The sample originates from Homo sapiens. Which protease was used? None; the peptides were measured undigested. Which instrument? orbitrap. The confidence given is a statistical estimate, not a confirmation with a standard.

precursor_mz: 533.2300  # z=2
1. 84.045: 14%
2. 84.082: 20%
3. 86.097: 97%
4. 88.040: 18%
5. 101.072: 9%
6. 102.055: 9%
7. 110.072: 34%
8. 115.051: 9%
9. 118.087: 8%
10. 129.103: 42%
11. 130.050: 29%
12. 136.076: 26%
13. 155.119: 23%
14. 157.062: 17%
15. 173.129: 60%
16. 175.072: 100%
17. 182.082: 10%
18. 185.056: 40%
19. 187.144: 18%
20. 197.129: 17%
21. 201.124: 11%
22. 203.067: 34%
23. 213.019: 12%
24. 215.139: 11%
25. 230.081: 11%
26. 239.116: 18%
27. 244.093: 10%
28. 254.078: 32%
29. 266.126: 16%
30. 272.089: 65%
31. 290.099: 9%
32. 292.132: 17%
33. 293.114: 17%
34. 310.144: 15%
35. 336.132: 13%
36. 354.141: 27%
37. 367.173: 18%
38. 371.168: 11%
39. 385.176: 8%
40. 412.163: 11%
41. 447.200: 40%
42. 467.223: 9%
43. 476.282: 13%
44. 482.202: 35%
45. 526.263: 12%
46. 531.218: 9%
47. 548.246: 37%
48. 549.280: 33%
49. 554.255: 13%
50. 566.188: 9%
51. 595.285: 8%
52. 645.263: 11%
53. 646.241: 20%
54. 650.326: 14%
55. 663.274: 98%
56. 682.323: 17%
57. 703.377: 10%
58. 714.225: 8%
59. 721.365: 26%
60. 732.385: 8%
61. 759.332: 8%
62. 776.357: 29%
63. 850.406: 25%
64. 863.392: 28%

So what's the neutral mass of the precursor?
1064.445 Da, i.e. (m/z − 1.00728) × 2.

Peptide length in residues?
A total of 9 residues.

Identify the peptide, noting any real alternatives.
DSSIDTHQY
Conf.: 99%
Other contenders: none in contention

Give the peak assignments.
immonium Q-17 = 84.05 | immonium L/I = 86.10 | a1 = 88.04 | immonium Q = 101.07 | immonium H = 110.07 | immonium Y = 136.08 | internal-SI-28 = 173.13 | a2 = 175.07 | y1 = 182.08 | b2-18 = 185.06 | internal-SI = 201.12 | b2 = 203.07 | internal-TH = 239.12 | internal-HQ = 266.13 | b3-18 = 272.09 | b3 = 290.10 | y2-18 = 292.13 | y2-17 = 293.11 | y2 = 310.14 | internal-DTH-18 = 336.13 | internal-DTH = 354.14 | internal-THQ = 367.17 | b4-18 = 385.18 | y3 = 447.20 | internal-IDTH = 467.22 | internal-DTHQ = 482.20 | y4-17 = 531.22 | y4 = 548.25 | y5-18 = 645.26 | y5 = 663.27 | y6-17 = 759.33 | y6 = 776.36 | y7 = 863.39
Likely interfering peptide: LTEATPNRY (2+, m/z 532.78): b2 = 215.14 | y4 = 549.28 | y5 = 650.33 | y6 = 721.37 | y7 = 850.41